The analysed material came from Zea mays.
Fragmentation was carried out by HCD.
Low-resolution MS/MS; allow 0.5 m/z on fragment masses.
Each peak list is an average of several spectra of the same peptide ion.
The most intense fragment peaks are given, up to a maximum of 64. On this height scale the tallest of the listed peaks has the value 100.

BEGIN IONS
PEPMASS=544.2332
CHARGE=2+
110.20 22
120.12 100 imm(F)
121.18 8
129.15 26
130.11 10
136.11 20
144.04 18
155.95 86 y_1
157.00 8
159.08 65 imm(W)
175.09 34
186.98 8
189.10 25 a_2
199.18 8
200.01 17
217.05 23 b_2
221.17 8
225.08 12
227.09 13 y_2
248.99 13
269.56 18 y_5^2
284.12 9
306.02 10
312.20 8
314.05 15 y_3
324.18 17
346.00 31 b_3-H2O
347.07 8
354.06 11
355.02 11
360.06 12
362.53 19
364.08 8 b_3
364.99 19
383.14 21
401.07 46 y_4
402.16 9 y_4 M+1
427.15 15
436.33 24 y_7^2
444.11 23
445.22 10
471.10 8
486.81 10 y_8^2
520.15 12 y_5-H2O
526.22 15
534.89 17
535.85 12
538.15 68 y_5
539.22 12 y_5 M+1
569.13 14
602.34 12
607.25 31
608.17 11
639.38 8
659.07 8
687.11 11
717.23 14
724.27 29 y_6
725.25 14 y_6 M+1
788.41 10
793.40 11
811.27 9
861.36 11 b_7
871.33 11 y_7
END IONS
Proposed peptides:
* DTFWHSSAH: firm, 99%
Modified residues: none; Elemental formula: C49H62N14O15; Calculated monoisotopic mass: 1086.4519 Da; Share of listed intensity explained: 51%; Cleavages seen: 8 of 8